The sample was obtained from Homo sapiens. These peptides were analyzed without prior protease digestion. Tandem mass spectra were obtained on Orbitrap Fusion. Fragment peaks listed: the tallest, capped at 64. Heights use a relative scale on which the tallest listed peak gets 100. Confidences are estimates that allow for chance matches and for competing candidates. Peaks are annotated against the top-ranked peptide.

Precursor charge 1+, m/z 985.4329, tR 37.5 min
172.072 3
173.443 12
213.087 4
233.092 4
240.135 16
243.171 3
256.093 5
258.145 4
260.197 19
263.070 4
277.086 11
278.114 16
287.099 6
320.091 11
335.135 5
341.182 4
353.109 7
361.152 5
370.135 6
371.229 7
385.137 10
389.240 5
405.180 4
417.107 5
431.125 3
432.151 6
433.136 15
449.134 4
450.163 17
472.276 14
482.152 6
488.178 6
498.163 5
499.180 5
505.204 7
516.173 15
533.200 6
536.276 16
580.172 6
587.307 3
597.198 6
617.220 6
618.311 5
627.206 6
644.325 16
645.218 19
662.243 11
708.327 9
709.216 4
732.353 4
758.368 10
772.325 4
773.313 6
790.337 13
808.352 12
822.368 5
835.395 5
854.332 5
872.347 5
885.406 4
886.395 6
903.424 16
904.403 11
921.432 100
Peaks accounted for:
260.197,y2
278.114,b2
287.099,internal NGD
320.091,internal GDM(+15.99)
335.135,b3
371.229,y3-H2O
389.240,y3
405.180,internal M(+15.99)EK
432.151,b4-H2O
433.136,b4-NH3
449.134,internal GDM(+15.99)E
450.163,b4
472.276,y4-CH4SO
533.200,b5-CH4SO
536.276,y4
580.172,b5-NH3
587.307,y5-CH4SO
597.198,b5
644.325,y6-CH4SO
662.243,b6-CH4SO
708.327,y6
709.216,b6-NH3
758.368,y7-CH4SO
790.337,b7-CH4SO
822.368,y7
854.332,b7
921.432,prec-CH4SO
Best candidate: YNGDM(+15.99)EKI - 99%
Modifications: oxidation on M5
Chemical formula: C41H64N10O16S
Species: Homo sapiens